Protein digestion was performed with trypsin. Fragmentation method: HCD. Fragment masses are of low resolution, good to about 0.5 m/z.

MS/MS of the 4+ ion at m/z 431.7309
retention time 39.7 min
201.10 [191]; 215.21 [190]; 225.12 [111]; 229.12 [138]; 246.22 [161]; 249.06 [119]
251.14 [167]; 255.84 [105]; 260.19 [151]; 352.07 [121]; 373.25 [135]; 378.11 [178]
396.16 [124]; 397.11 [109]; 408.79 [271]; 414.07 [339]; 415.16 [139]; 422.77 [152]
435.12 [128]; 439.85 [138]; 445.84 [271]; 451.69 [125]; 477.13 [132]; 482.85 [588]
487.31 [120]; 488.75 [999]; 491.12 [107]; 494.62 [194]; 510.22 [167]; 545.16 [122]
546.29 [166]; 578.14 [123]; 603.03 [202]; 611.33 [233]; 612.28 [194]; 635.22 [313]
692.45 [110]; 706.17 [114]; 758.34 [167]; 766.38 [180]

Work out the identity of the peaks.
260.19 = y2 +IK; 373.25 = y3 +I; 510.22 = y4 +H; 255.84 = y4²⁺; 611.33 = y5 +T; 758.34 = y6 +F; 487.31 = y8²⁺ +SQ; 225.12 = b2-H2O; 488.75 = y12-H2O³⁺ or b12³⁺

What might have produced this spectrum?
EIEEHLSQFTHIIK
Match confidence: 0.99
Other contenders: none

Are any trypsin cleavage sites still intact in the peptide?
No missed cleavages.